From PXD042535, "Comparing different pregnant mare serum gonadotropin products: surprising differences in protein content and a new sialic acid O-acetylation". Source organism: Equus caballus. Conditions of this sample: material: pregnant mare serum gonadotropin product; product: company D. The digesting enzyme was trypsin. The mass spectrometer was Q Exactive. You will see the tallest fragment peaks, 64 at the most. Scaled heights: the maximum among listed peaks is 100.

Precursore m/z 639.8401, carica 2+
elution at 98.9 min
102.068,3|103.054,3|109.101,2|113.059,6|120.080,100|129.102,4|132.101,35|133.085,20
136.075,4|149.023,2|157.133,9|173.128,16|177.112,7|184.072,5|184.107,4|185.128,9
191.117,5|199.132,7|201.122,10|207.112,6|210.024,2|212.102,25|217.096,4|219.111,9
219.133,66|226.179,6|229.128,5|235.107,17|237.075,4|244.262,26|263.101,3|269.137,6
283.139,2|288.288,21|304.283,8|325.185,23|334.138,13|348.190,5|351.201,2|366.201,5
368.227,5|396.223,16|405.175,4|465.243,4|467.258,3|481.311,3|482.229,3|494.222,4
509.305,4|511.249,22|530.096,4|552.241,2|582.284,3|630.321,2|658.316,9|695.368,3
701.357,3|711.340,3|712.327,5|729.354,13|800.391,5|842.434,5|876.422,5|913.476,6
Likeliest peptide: IAPNLADFAFSL, 99%
Mods: none | Calculated mass: 1277.6656 Da | Matched intensity: 66%
Peak identities: 132.101 = y1, 219.133 = y2, 366.201 = y3, 185.128 = b2, 396.223 = b4, 509.305 = b5, 695.368 = b7, 842.434 = b8, 913.476 = b9, 201.122 = y2-18, 348.190 = y3-18, 157.133 = a2, 368.227 = a4, 481.311 = a5, 184.107 = internal-PN-28, 191.117 = internal-FA-28, 207.112 = internal-FS-28, 212.102 = internal-PN, 217.096 = internal-FS-18, 219.111 = internal-FA, 235.107 = internal-FS, 263.101 = internal-DF, 283.139 = internal-APN, 325.185 = internal-PNL, 334.138 = internal-ADF, 405.175 = internal-ADFA, 511.249 = internal-PNLAD, 658.316 = internal-PNLADF, 120.080 = F immonium